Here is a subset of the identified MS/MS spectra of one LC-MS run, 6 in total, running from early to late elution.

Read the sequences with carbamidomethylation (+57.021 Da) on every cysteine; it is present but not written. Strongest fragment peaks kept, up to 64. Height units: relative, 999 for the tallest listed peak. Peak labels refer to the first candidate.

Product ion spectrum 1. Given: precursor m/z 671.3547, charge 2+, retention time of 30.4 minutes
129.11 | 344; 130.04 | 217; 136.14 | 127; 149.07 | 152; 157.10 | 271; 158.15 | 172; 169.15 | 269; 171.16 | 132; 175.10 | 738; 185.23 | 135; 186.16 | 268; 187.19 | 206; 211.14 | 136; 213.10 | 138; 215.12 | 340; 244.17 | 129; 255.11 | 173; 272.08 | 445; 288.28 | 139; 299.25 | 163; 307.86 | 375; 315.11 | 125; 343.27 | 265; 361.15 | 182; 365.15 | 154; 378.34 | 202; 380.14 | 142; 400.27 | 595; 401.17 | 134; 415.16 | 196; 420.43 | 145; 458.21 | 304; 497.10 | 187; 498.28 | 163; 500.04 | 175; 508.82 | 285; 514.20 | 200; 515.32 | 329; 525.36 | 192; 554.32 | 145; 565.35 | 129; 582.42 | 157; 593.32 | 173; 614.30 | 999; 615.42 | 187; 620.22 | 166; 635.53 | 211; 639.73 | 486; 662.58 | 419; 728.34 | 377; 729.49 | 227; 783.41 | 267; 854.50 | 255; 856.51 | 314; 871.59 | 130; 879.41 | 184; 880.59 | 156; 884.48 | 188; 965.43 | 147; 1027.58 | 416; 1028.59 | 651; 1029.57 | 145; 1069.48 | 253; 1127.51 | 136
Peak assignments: 175.10 -> y1, 361.15 -> y2, 458.21 -> y3, 614.30 -> y4, 871.59 -> y7, 593.32 -> y10 2+, 157.10 -> b2, 343.27 -> b4, 728.34 -> b8, 884.48 -> b9, 783.41 -> y6-NH3, 1069.48 -> y9-NH3, 129.11 -> a2, 315.11 -> a4, 662.58 -> p-H2O 2+, 615.42 -> y4 M+1
Peptide: VGVSQAADRPWR
Estimated confidence: confident, 99%
Share of listed intensity explained: 33%
Bond coverage: 7 of 11
From protein: Putative 3-methyladenine DNA glycosylase (MSMEI_3670, I7GC27)

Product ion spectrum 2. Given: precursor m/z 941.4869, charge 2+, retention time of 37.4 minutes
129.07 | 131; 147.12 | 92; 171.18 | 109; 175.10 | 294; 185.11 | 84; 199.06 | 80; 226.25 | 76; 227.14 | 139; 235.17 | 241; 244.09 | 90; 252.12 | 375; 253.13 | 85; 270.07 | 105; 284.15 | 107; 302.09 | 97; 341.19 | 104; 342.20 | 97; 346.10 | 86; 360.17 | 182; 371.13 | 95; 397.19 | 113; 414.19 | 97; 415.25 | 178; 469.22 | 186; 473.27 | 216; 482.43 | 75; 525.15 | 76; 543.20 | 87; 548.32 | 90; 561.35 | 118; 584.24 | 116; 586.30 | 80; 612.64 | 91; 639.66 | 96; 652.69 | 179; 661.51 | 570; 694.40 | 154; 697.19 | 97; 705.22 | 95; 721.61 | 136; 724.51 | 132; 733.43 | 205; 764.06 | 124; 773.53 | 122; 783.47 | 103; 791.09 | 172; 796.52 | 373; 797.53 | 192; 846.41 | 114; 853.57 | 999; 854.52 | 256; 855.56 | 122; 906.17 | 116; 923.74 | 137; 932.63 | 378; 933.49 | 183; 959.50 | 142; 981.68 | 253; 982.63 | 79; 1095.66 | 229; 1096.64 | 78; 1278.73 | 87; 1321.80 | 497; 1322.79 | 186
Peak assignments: 175.10 -> y1, 360.17 -> y3, 473.27 -> y4, 586.30 -> y5, 796.52 -> y7, 853.57 -> y8, 981.68 -> y9, 1095.66 -> y10, 548.32 -> y10 2+, 1321.80 -> y12, 661.51 -> y12 2+, 733.43 -> y14 2+, 791.09 -> y15 2+, 906.17 -> y17 2+, 302.09 -> b3, 561.35 -> b6, 482.43 -> y9-H2O 2+, 284.15 -> b3-H2O, 543.20 -> b6-H2O, 932.63 -> p-H2O 2+, 797.53 -> y7 M+1, 854.52 -> y8 M+1, 982.63 -> y9 M+1, 1096.64 -> y10 M+1, 1322.79 -> y12 M+1
Peptide: ATEDGSPENKGPLLINAR
Estimated confidence: confident, 99%
Share of listed intensity explained: 55%
Bond coverage: 12 of 17

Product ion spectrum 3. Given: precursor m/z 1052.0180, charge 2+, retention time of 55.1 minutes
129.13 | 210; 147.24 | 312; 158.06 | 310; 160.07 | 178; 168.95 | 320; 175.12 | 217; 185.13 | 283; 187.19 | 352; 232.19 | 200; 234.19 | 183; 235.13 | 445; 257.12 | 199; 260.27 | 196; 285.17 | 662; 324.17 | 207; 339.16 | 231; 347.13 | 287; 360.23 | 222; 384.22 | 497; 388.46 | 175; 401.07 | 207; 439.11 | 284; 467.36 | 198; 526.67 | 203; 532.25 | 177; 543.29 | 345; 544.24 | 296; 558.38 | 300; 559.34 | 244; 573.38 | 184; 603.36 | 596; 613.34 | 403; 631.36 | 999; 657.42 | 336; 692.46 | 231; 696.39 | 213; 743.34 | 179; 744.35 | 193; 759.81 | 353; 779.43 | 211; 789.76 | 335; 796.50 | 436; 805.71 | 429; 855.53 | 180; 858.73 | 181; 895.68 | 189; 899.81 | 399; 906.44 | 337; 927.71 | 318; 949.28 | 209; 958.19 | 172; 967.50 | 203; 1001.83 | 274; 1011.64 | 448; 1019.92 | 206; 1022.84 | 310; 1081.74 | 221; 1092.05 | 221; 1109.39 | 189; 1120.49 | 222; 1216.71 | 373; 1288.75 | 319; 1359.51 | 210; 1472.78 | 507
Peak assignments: 175.12 -> y1, 789.76 -> y7, 1288.75 -> y13, 1472.78 -> y15, 805.71 -> y16 2+, 958.19 -> y19 2+, 1001.83 -> y20 2+, 347.13 -> b4, 631.36 -> b6, 360.23 -> y3-NH3, 949.28 -> y19-H2O 2+, 613.34 -> b6-H2O, 603.36 -> a6
Peptide: TSTGFHPSGGASVQAVEIMAR
Estimated confidence: confident, 99%
Share of listed intensity explained: 27%
Bond coverage: 8 of 20
From protein: Deoxyribose-phosphate aldolase (deoC, I7F743)

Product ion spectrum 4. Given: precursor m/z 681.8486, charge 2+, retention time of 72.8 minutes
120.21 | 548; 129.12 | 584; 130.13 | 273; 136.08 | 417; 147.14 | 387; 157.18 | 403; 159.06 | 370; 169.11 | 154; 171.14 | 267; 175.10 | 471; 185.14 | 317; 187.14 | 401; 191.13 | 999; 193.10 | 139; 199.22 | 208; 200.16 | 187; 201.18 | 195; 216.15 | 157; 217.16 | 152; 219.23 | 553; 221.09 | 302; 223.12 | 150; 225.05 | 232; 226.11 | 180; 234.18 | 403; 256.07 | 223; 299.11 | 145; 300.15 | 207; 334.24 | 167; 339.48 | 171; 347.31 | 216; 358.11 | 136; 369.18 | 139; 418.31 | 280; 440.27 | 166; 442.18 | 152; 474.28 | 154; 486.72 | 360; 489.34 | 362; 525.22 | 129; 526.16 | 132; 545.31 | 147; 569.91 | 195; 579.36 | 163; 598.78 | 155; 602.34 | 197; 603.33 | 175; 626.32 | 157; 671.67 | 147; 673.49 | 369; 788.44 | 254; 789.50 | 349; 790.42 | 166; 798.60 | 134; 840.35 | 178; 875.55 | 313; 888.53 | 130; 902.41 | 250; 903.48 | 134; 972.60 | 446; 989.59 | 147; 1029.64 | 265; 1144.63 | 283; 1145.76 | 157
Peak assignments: 147.14 -> y1, 234.18 -> y2, 347.31 -> y3, 418.31 -> y4, 489.34 -> y5, 602.34 -> y6, 673.49 -> y7, 788.44 -> y8, 875.55 -> y9, 972.60 -> y10, 486.72 -> y10 2+, 1029.64 -> y11, 1144.63 -> y12, 219.23 -> b2, 334.24 -> b3, 129.12 -> y1-H2O, 216.15 -> y2-H2O, 201.18 -> b2-H2O, 191.13 -> a2, 1145.76 -> y12 M+1
Peptide: FADGPSDALAALSK
Estimated confidence: confident, 99%
Share of listed intensity explained: 42%
Bond coverage: 12 of 13
From protein: Argininosuccinate lyase (argH, A0QYS5)

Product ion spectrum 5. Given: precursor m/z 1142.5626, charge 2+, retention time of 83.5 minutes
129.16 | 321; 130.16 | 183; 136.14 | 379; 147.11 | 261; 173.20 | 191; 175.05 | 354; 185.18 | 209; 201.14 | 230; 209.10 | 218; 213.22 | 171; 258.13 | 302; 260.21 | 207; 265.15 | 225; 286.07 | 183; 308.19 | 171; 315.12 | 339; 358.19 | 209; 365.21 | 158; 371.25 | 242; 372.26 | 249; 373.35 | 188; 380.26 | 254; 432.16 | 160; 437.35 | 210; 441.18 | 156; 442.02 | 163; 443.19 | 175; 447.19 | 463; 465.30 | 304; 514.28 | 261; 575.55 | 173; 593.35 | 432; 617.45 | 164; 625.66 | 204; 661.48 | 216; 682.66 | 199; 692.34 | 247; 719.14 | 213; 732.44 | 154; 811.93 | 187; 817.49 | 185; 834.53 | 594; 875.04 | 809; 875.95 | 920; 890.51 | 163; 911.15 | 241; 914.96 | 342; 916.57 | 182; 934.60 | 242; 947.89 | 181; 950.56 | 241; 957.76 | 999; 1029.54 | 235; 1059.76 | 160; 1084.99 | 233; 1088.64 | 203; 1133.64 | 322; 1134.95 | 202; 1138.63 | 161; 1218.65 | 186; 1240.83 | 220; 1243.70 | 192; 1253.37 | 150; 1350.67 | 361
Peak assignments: 147.11 -> y1, 315.12 -> y3, 372.26 -> y4, 443.19 -> y5, 514.28 -> y6, 661.48 -> y7, 1350.67 -> y13, 914.96 -> y18 2+, 950.56 -> y19 2+, 1084.99 -> y22 2+, 173.20 -> b2, 286.07 -> b3, 593.35 -> b6, 692.34 -> b7, 934.60 -> b10, 1088.64 -> b12, 129.16 -> y1-H2O, 201.14 -> y2-NH3, 258.13 -> a3, 1133.64 -> p-H2O 2+
Peptide: DGLVAHVGANPGDCIFFAAGPAK
Estimated confidence: confident, 99%
Share of listed intensity explained: 31%
Bond coverage: 15 of 22
From protein: Aspartate--tRNA(Asp/Asn) ligase (aspS, A0QWN3)

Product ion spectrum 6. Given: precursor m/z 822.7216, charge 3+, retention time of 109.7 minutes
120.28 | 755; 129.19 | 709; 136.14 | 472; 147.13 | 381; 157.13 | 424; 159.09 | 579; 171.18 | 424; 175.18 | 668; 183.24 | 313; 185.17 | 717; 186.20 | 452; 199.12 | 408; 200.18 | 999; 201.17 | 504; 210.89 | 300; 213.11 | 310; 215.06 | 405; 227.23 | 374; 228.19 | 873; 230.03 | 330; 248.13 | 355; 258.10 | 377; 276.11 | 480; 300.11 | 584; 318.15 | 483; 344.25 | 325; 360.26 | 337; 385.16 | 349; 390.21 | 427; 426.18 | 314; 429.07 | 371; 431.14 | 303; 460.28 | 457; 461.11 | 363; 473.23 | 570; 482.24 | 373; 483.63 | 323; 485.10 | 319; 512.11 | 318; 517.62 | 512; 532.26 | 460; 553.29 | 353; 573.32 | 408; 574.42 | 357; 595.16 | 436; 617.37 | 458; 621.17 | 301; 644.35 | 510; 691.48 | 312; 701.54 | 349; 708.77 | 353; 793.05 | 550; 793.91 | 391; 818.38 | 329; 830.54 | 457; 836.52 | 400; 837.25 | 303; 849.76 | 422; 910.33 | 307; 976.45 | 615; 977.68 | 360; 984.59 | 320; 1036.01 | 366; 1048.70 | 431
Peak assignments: 147.13 -> y1, 595.16 -> y5, 910.33 -> y8, 276.11 -> b2, 836.52 -> b8, 248.13 -> a2, 120.28 -> immonium F
Peptide: QFGTSISDFQAVQFMLADMAMK
Estimated confidence: fairly confident, 90%
Share of listed intensity explained: 11%
Bond coverage: 5 of 21
From protein: Probable acyl-CoA dehydrogenase fadE25 (MSMEG_1821, A0QTF4)

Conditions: Material from Mycolicibacterium smegmatis was analysed. Protease: trypsin. Data acquired on Orbitrap Fusion. Fragments were measured at unit resolution, so match them within 0.5 m/z.